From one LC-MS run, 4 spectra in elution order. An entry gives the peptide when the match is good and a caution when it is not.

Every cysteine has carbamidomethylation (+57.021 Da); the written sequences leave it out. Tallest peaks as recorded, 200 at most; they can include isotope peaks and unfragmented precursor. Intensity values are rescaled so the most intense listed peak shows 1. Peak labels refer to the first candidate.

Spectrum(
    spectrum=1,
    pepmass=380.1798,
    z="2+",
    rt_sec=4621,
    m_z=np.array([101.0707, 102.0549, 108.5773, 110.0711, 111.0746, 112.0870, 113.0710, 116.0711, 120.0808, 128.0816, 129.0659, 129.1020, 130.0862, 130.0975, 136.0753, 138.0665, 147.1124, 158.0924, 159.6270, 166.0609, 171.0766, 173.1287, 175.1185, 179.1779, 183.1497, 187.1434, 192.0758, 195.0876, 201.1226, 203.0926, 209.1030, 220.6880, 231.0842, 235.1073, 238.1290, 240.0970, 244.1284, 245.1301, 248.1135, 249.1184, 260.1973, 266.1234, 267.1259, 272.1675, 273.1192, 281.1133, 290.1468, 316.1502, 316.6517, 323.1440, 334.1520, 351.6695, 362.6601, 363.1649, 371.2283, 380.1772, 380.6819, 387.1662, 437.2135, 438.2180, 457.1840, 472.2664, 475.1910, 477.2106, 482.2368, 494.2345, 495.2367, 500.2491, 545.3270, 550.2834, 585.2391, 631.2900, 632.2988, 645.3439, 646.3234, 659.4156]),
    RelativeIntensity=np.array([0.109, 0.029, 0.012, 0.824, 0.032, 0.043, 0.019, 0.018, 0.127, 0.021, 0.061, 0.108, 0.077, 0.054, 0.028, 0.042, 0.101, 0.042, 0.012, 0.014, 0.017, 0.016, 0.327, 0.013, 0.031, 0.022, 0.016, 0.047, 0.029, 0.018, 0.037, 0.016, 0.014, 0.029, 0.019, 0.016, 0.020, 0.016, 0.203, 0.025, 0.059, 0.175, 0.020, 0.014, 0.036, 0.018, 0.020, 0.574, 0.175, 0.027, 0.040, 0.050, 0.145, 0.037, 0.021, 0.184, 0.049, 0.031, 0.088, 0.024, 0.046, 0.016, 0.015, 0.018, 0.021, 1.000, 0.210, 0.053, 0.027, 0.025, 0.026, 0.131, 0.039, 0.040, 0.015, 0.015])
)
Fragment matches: -
Assignment: no peptide assigned

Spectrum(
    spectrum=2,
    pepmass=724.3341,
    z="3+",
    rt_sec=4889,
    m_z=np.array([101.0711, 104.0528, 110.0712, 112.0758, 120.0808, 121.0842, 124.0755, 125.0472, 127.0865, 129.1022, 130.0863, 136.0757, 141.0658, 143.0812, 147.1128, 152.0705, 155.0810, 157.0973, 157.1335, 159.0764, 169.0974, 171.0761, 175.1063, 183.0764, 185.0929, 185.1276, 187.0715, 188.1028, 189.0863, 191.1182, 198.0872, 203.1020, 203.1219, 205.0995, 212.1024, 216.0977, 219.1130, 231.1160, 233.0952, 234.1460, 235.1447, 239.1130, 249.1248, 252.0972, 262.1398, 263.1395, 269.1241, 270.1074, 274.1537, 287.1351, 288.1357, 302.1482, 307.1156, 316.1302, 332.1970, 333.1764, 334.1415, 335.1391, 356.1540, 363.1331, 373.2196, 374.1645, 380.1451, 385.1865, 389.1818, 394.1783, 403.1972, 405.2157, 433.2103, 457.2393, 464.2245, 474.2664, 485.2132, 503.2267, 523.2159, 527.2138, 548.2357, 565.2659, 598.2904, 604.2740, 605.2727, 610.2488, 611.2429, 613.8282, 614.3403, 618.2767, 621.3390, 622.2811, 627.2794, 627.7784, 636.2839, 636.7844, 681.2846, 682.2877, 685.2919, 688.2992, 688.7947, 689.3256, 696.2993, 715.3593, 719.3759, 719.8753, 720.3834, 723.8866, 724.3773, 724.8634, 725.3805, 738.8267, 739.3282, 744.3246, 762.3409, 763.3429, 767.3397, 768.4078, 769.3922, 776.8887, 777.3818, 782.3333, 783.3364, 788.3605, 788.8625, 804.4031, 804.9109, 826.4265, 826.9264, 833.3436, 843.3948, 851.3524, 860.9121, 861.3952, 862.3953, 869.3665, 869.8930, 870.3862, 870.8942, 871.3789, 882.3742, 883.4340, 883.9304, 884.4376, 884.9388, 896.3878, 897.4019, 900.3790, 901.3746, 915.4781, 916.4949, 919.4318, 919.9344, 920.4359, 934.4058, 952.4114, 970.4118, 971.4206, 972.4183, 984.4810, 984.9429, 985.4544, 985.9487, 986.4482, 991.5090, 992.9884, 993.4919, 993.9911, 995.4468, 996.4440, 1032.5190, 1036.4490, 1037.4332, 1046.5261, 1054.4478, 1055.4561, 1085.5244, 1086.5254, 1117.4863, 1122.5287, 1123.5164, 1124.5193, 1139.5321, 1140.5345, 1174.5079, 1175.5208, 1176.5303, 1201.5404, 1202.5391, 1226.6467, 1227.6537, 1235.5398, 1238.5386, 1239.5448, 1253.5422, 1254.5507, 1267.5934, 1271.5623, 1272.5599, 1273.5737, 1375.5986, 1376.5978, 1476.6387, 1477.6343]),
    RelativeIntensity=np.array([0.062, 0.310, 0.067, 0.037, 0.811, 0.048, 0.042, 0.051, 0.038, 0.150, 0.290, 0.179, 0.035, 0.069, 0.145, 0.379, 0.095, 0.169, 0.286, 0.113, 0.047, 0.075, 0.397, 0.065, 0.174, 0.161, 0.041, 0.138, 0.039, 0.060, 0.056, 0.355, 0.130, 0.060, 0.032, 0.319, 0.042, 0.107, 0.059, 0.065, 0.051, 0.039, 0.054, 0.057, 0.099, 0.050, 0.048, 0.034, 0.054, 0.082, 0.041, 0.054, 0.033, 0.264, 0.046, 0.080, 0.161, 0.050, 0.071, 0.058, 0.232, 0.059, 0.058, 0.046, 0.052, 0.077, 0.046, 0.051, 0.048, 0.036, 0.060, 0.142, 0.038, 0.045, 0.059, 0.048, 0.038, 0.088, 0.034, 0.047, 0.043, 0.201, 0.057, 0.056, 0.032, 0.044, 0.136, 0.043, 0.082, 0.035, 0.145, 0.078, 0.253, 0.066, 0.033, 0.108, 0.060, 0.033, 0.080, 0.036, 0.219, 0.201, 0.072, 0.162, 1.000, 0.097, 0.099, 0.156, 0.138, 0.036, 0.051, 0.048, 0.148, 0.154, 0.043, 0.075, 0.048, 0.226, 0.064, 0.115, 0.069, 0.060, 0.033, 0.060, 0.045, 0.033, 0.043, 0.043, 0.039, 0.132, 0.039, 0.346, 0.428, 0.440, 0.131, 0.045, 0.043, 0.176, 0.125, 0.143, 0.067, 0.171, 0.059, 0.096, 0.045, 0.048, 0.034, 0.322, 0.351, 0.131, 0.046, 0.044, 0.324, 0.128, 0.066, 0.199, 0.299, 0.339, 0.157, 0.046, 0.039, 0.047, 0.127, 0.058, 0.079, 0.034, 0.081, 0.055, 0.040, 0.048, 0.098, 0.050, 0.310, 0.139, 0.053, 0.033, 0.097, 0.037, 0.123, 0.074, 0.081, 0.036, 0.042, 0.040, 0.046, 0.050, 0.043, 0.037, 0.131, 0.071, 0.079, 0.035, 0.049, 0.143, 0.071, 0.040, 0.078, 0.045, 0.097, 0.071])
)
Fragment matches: 147.11 (y1), 262.14 (y2), 333.18 (y3), 464.22 (y4), 565.27 (y5), 696.30 (y6), 767.34 (y7), 896.39 (y8), 995.45 (y9), 1123.52 (y10), 1238.54 (y11), 1375.60 (y12), 688.30 (y12^2+), 1476.64 (y13), 738.83 (y13^2+), 788.36 (y14^2+), 869.89 (y15^2+), 919.43 (y16^2+), 984.94 (y17^2+), 203.10 (b2), 334.14 (b3), 433.21 (b4), 1176.53 (b10), 129.10 (y1-H2O), 130.09 (y1-NH3), 548.24 (y5-NH3), 861.40 (y15-NH3^2+), 185.09 (b2-H2O), 316.13 (b3-H2O), 175.11 (a2), 405.22 (a4), 394.18 (int. MVY), 101.07 (immonium Q), 104.05 (immonium M), 110.07 (immonium H), 136.08 (immonium Y), 688.79 (y12^2+ M+1), 739.33 (y13^2+ M+1), 788.86 (y14^2+ M+1), 919.93 (y16^2+ M+1), 920.44 (y16^2+ M+2), 996.44 (y9 M+1), 1124.52 (y10 M+1), 1239.54 (y11 M+1), 1376.60 (y12 M+1), 1477.63 (y13 M+1)
Assignment: TTMVYVTHDQVEAMTMADK - 99%
Explained intensity: 30%

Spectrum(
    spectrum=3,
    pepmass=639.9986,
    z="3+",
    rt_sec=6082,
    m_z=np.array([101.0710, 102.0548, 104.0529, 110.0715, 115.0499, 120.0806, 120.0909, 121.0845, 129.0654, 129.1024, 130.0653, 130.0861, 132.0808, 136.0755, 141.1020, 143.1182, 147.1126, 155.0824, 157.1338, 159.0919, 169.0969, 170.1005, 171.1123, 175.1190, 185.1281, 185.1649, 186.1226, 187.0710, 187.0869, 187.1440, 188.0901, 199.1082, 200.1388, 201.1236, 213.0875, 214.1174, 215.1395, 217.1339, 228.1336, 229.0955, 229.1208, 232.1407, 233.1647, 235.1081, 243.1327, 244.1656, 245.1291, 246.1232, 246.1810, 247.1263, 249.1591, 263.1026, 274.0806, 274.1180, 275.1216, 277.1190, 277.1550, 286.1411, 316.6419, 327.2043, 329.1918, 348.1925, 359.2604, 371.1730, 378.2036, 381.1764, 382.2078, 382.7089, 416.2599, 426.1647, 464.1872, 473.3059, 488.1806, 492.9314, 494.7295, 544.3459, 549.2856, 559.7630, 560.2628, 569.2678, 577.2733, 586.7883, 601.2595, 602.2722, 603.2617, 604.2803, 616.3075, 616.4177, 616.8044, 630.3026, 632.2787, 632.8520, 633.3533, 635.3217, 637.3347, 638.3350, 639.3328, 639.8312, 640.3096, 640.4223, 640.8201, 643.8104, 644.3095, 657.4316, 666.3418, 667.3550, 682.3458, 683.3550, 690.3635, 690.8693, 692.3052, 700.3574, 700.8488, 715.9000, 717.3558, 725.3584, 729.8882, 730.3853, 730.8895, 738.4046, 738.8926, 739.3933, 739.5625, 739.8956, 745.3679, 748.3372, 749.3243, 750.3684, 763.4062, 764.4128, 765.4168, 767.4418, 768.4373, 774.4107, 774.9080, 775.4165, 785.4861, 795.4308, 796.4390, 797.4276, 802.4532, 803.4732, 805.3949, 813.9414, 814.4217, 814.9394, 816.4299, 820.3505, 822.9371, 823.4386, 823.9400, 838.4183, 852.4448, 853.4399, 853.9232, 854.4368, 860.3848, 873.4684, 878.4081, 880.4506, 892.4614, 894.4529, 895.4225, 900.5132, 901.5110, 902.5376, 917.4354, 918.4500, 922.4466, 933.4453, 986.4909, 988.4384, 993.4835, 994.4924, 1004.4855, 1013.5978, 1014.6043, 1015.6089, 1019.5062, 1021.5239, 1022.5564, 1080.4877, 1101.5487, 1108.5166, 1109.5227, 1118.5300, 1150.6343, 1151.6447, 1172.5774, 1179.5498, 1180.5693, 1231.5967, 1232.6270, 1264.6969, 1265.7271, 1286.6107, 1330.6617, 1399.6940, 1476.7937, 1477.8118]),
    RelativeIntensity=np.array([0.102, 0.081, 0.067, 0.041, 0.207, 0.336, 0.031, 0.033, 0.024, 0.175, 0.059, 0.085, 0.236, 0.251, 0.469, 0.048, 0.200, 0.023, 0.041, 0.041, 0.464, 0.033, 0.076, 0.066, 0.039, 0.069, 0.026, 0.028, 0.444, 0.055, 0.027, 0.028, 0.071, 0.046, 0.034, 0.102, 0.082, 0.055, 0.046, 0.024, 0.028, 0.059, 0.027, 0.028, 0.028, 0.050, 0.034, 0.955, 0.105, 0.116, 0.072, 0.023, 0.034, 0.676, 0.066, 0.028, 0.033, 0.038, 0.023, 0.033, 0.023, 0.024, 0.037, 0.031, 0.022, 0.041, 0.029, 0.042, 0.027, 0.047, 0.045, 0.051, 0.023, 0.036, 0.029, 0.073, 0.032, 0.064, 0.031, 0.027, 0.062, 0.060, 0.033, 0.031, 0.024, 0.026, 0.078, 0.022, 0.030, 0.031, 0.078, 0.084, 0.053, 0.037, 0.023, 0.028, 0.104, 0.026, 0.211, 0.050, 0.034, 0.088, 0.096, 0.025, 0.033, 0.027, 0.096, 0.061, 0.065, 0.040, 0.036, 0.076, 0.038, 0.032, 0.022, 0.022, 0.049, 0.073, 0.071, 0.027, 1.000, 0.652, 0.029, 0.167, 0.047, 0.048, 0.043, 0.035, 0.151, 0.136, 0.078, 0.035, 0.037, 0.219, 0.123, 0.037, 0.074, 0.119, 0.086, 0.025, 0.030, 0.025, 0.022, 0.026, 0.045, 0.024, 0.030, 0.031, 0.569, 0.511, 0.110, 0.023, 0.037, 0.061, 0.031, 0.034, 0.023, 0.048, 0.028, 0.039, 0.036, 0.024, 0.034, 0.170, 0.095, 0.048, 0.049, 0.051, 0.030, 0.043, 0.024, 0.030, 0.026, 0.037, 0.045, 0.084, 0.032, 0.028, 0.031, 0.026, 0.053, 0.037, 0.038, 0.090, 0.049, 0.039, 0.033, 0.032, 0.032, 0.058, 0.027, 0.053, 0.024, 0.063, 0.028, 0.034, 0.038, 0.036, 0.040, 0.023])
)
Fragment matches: 147.11 (y1), 246.18 (y2), 359.26 (y3), 473.31 (y4), 544.35 (y5), 657.43 (y6), 785.49 (y7), 900.51 (y8), 1013.60 (y9), 1264.70 (y12), 632.85 (y12^2+), 690.36 (y13^2+), 738.89 (y14^2+), 774.41 (y15^2+), 822.94 (y16^2+), 274.12 (b2), 371.17 (b3), 129.10 (y1-H2O), 130.09 (y1-NH3), 729.89 (y14-H2O^2+), 730.39 (y14-NH3^2+), 814.42 (y16-NH3^2+), 246.12 (a2), 115.05 (int. GG), 141.10 (int. PA-CO), 157.13 (int. IA-CO), 169.10 (int. PA), 185.13 (int. IA), 200.14 (int. NL-CO), 213.09 (int. PD), 228.13 (int. NL), 327.20 (int. NLV), 381.18 (int. PAPD), 464.19 (int. PDGGH), 577.27 (int. PDGGHI), 101.07 (immonium Q), 110.07 (immonium H), 159.09 (immonium W), 170.10 (int. PA M+1), 247.13 (a2 M+1), 275.12 (b2 M+1), 633.35 (y12^2+ M+1), 690.87 (y13^2+ M+1), 730.89 (y14-NH3^2+ M+1), 739.39 (y14^2+ M+1), 739.90 (y14^2+ M+2), 774.91 (y15^2+ M+1), 775.42 (y15^2+ M+2), 823.44 (y16^2+ M+1), 823.94 (y16^2+ M+2), 901.51 (y8 M+1), 1014.60 (y9 M+1), 1015.61 (y9 M+2)
Assignment: SWPAPDGGHIDQIANLVK - 99%
Explained intensity: 54%

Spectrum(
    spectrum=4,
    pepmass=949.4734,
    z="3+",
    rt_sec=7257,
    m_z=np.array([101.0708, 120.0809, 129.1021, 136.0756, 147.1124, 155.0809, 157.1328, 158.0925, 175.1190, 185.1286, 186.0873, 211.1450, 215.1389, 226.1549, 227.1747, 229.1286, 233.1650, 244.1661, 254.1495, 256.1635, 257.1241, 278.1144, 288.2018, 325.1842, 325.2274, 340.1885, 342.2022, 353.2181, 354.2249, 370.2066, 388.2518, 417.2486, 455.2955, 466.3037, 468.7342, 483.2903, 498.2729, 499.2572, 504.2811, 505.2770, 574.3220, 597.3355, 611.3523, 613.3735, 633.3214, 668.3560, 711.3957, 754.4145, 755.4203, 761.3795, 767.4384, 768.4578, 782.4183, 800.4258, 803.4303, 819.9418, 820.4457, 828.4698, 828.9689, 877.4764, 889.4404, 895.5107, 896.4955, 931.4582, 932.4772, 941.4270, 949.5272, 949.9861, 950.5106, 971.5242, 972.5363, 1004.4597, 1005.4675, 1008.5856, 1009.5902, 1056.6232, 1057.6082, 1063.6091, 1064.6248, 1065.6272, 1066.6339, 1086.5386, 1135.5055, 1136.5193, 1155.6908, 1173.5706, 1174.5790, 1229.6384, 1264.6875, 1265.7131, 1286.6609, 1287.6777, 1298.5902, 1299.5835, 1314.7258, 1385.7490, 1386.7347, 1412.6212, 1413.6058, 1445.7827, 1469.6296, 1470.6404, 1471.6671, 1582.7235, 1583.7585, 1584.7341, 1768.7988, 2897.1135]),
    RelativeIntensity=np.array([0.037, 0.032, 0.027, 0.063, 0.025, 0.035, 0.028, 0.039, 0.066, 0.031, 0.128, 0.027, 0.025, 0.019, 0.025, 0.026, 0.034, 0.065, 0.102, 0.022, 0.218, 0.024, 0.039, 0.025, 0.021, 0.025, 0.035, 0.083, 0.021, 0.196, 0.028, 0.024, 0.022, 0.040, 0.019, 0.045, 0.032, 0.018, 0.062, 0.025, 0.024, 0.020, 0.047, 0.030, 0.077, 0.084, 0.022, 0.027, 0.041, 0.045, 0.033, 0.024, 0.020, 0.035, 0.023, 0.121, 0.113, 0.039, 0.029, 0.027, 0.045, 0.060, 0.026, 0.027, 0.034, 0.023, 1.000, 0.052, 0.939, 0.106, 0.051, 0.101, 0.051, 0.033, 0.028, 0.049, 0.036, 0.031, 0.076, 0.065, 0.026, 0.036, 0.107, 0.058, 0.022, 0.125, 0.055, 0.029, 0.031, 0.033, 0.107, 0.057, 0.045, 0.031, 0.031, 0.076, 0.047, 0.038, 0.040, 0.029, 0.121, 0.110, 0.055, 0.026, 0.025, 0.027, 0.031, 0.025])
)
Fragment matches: 175.12 (y1), 288.20 (y2), 417.25 (y3), 504.28 (y4), 633.32 (y5), 761.38 (y6), 889.44 (y7), 1004.46 (y8), 1135.51 (y9), 1298.59 (y10), 1412.62 (y11), 1469.63 (y12), 1582.72 (y13), 186.09 (b2), 257.12 (b3), 370.21 (b4), 483.29 (b5), 611.35 (b7), 767.44 (b9), 895.51 (b11), 1008.59 (b12), 1264.69 (b16), 1173.57 (y24-H2O^2+), 1286.66 (y26-H2O^2+), 877.48 (b11-H2O), 158.09 (a2), 229.13 (a3), 455.30 (a5), 157.13 (int. AL-CO), 185.13 (int. AL), 227.17 (int. LI), 256.16 (int. AAL), 278.11 (int. NY), 101.07 (immonium Q), 136.08 (immonium Y), 1005.47 (y8 M+1), 1009.59 (b12 M+1), 1299.58 (y10 M+1), 1470.64 (y12 M+1)
Assignment: NAALIGAGVGALAGGAIGNYMDQQESELR - 99%
Explained intensity: 34%

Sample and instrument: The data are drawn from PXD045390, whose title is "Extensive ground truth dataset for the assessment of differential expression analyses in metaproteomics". The digestion used trypsin. MS instrument: Orbitrap Exploris 480 | fragmentation: HCD.